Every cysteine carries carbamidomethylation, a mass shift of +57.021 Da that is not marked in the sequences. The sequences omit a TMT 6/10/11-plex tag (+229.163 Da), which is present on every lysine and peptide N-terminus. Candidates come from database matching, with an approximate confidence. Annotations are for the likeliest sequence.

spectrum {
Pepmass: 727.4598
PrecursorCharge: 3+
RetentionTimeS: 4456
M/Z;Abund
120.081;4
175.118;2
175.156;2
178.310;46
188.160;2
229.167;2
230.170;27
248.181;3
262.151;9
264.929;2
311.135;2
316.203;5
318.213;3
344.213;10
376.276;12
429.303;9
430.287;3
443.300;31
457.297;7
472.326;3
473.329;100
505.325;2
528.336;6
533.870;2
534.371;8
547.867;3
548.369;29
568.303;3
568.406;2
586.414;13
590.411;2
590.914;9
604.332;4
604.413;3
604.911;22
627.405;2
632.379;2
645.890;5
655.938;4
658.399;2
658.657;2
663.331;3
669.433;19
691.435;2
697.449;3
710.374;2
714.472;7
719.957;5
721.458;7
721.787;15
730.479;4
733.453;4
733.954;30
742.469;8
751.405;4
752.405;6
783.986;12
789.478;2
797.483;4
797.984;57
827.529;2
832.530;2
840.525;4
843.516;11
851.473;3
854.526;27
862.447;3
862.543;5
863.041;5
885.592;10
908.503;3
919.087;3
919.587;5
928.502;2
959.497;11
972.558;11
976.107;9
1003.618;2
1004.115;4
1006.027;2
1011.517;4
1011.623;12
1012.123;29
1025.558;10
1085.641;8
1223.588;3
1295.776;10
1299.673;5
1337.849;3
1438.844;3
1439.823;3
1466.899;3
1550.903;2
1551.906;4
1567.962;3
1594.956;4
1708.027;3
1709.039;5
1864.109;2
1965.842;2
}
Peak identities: 230.170 cleaved tag, 344.213 b1, 376.276 y1, 429.303 a2, 443.300 b4++, 457.297 b2, 473.329 y2, 528.336 b3, 548.369 b6++, 568.406 y3-H2O, 586.414 y3, 604.911 b7++, 669.433 b8++, 697.449 y4-NH3, 710.374 PIIEEQ internal, 714.472 y4, 721.458 prec-H2O+++, 721.787 prec-NH3+++, 733.954 b9++, 789.478 b10-NH3++, 797.984 b10++, 843.516 y5, 854.526 b11++, 862.543 y11++, 863.041 y11++ isotope, 885.592 b4, 919.087 y12++, 919.587 y12++ isotope, 972.558 y6, 1085.641 y7, 1295.776 y9, 1337.849 b8, 1466.899 b9, 1594.956 b10
Leading candidate: NIAKPIIEEQIPK
Probability: 0.99
Elemental formula: C92[13C]12H177N20[15N]3O26 | Calculated monoisotopic mass: 2179.3549 Da | Share of listed intensity explained: 61% | Bond coverage: 11 of 12 | Measured neutral mass: 2179.358 Da

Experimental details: Species: Arabidopsis thaliana. Sample conditions: strain: Col-4; material: seedlings; genotype: wild type; medium: half-strength Murashige and Skoog, 1% sucrose, agar; fraction: 5. The digest was prepared with trypsin. Tandem mass spectra were obtained on Orbitrap Fusion Lumos by means of HCD fragmentation.